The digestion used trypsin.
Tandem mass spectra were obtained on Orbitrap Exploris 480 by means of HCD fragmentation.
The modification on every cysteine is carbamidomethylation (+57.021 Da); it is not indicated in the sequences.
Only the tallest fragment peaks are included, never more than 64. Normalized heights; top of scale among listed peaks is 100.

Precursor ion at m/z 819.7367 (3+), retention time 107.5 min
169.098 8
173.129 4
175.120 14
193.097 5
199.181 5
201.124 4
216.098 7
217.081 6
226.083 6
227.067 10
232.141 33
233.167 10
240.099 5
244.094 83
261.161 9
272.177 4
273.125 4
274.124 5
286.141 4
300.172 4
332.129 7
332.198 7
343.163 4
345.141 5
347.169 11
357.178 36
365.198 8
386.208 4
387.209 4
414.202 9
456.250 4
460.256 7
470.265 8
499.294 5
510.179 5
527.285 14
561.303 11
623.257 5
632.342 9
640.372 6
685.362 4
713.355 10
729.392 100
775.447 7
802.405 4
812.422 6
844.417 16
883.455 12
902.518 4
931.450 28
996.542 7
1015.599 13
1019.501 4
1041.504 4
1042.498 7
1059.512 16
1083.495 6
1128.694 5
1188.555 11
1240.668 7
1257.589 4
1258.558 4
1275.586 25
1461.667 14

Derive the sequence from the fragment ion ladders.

Since the precursor at m/z 819.7367 has charge 3+, its neutral mass is 2456.188 Da.

y ions in order from the C-terminus, measured from water plus a proton (19.018):
y1 175.120: +156.102 = R
y2 232.141: +57.021 = G
y3 347.169: +115.028 = D
y4 460.256: +113.087 = L/I
y5 561.303: +101.047 = T
y6 632.342: +71.039 = A
y7 729.392: +97.050 = P
y8 844.417: +115.025 = D
y9 931.450: +87.033 = S
y10 1059.512: +128.062 = Q
y11 1188.555: +129.043 = E
y12 1275.586: +87.031 = S
y13 1461.667: +186.081 = W
The last y ion falls 995.53 short of MH+, which corresponds to residues left unassigned

b ions in order from the N-terminus, measured from a proton (1.007):
b2 244.094: +243.087 = possibly D + Q, or E + N, or G + W
b3 357.178: +113.084 = L/I
b4 470.265: +113.087 = L/I
b5 527.285: +57.020 = G
b ion 713.355: +186.070 = possibly W, or A + D, or E + G
b ion 812.422: +99.067 = V
b ion 883.455: +71.033 = A
b ion 996.542: +113.087 = L/I

From these steps alone: [243.087]LLG[186.070]VALWSEQSDPATLDGR. I and L are not distinguished.

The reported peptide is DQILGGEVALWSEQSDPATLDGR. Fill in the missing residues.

243.087 Da is DQ, whose residues add up to 243.086.
186.070 Da is GE, whose residues add up to 186.064.
The peptide's calculated mass is 2456.182 Da.

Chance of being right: 99%
Peak identities:
175.120 y1
232.141 y2
347.169 y3
460.256 y4
561.303 y5
632.342 y6
729.392 y7
365.198 y7(2+)
844.417 y8
931.450 y9
1059.512 y10
1188.555 y11
1275.586 y12
1461.667 y13
244.094 b2
357.178 b3
470.265 b4
527.285 b5
713.355 b7
812.422 b8
883.455 b9
996.542 b10
414.202 y8-17(2+)
1041.504 y10-18
1258.558 y12-17
226.083 b2-18
227.067 b2-17
216.098 a2
169.098 int. PA
217.081 int. SE
272.177 int. LW-28
286.141 int. GEV
300.172 int. LW
343.163 int. GGEV
345.141 int. SEQ